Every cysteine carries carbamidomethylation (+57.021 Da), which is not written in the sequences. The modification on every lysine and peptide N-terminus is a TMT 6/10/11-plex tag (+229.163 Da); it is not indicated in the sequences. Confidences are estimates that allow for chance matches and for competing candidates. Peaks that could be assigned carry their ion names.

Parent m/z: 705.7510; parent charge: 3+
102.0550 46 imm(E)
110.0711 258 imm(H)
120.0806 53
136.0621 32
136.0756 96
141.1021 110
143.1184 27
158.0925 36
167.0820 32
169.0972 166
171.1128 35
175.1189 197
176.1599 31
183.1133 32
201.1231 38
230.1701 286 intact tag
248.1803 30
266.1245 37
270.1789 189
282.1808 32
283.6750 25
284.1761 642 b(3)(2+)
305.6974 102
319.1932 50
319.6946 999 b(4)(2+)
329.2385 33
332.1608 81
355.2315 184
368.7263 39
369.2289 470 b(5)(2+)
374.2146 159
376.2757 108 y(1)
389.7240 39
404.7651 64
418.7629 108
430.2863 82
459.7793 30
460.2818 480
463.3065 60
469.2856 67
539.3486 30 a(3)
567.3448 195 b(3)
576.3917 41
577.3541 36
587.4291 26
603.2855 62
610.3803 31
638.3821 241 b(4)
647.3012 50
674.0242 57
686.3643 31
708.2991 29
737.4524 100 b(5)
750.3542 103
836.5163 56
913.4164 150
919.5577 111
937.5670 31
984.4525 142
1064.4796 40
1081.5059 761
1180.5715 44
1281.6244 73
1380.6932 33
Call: HSLAVWEAKMAGK [80%]; anything else [20%]
Neutral mass: 2114.231 Da

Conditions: The biological source of the sample is Rattus norvegicus. RIPA lysis, TCEP reduction, iodoacetamide alkylation, methanol/chloroform precipitation, trypsin/LysC digestion, TMT10plex labelling and pooling, TiO2 phosphopeptide enrichment; nano RP-LC MS/MS on an LTQ Orbitrap Elite with C18 PepMap columns. Sample conditions: strain: INS-1E; material: cell lysate; medium: Krebs-Ringer bicarbonate HEPES buffer; extract: TiO2 phosphopeptide-enriched; multiplexed conditions: high glucose 16.7 mM and low glucose 2.5 mM at 5, 30 and 60 min. The peptides come from proteins digested with trypsin. Measurements were performed with LTQ Orbitrap Elite as the instrument.